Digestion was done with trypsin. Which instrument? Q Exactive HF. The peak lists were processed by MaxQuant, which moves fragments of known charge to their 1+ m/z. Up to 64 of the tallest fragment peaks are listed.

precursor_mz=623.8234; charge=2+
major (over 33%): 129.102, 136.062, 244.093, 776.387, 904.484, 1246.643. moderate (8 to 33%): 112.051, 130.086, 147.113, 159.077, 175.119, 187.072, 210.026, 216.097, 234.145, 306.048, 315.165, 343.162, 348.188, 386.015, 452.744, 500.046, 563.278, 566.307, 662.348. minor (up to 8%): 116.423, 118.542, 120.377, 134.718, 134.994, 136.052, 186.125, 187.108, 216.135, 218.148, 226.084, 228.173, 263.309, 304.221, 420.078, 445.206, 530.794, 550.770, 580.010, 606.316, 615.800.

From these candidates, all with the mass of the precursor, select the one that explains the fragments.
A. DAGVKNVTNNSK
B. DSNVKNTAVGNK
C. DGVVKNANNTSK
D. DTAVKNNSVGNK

DAGVKNVTNNSK, choice A.

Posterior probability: 0.99
Assigned peaks: 129.102 y1-H2O, 130.086 y1-NH3, 147.113 y1, 159.077 a2, 187.072 b2, 216.097 a3, 216.135 y2-H2O, 226.084 b3-H2O, 228.173 int VK, 234.145 y2, 244.093 b3, 315.165 a4, 343.162 b4, 348.188 y3, 445.206 y4-NH3, 452.744 y8^2, 530.794 y10^2, 550.770 b11^2, 563.278 y5, 566.307 y11^2, 662.348 y6, 776.387 y7, 904.484 y8, 1246.643 precursor